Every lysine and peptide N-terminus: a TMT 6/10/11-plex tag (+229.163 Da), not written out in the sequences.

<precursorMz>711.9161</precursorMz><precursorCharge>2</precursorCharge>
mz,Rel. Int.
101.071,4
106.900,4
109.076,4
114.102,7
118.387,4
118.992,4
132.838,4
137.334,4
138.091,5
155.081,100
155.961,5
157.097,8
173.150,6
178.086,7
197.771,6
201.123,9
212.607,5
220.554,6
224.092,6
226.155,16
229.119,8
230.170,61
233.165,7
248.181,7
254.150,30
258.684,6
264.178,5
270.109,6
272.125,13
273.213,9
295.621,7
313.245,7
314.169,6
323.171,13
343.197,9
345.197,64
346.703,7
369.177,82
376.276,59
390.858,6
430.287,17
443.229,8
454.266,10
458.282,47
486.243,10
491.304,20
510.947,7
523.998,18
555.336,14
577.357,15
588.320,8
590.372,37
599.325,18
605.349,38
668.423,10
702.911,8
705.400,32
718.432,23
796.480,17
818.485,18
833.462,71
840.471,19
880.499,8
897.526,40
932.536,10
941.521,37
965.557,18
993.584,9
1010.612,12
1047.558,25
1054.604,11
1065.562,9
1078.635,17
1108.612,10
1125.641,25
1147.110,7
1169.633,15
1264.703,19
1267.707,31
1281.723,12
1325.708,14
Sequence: DLFLDVDK
Posterior probability: 99%
Modified residues: only the fixed ones
Chemical formula: C60[13C]8H109N11[15N]2O19
Calculated monoisotopic mass: 1421.8172 Da
Precursor error: +0.3 ppm
Matched intensity: 41%
Bonds covered: 7 of 7
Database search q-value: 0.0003
Species: Canis lupus
Peak annotations: 833.46 is b5, 345.20 is b1, 230.17 is intact tag, 376.28 is y1, 458.28 is b2, 605.35 is b3, 590.37 is y3, 705.40 is y4, 1047.56 is b7, 718.43 is b4, 491.30 is y2, 965.56 is y6, 818.49 is y5, 430.29 is a2, 1078.64 is y7, 577.36 is a3, 932.54 is b6, 702.91 is p-H2O²⁺

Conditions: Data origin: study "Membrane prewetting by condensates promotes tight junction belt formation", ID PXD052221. Origin (species): Canis lupus familiaris. Sample conditions: strain: MDCK-II. Proteins were digested with trypsin. Measured on Orbitrap Fusion Lumos.